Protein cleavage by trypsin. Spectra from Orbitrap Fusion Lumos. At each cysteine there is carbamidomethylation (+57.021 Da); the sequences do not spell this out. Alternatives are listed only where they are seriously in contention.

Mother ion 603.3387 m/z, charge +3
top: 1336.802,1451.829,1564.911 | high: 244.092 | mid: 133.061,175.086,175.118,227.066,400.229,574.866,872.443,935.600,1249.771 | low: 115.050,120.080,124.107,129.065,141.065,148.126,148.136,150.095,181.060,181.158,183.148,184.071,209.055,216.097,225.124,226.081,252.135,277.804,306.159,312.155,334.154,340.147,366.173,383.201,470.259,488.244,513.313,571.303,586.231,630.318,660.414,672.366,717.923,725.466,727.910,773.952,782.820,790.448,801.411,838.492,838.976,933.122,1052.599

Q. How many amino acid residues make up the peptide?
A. The peptide has 16 residues.

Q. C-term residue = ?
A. The residue is arginine (R).

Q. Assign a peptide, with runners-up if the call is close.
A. DQLDSTGRPLVILPQR 99%

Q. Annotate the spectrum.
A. y1+ (175.118); a2+ (216.097); b2-H2O+ (226.081); b2-NH3+ (227.066); b2+ (244.092); b3-NH3+ (340.147); y3-NH3+ (383.201); y3+ (400.229); y4+ (513.313); y10++ (574.866); y6+ (725.466); y14-H2O++ (773.952); y8+ (935.600); y11+ (1249.771); y12+ (1336.802); y13+ (1451.829); y14+ (1564.911)